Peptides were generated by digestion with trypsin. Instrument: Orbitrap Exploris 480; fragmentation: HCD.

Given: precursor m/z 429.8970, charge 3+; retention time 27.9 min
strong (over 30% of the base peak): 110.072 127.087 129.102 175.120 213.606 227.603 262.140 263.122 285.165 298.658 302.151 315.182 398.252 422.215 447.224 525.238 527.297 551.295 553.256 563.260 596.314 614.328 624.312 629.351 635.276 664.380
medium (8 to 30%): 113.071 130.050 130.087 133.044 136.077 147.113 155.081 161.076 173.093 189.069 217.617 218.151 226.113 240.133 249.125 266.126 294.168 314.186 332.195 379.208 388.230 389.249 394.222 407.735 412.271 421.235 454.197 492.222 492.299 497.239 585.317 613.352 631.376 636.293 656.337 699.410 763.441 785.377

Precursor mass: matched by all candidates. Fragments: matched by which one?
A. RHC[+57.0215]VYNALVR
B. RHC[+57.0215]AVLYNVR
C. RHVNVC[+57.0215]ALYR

Answer: B
Ion types: b and y; matched: 5 for A, 11 for B and 2 for C.

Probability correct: 0.99
Fragment matches: 110.072 H immonium, 133.044 C(cam) immonium, 136.077 Y immonium, 175.120 y1, 227.603 b3++, 263.122 b4++, 294.168 b2, 388.230 y3, 454.197 b3, 497.239 a4, 525.238 b4, 551.295 y4, 596.314 a5, 624.312 b5, 664.380 y5, 763.441 y6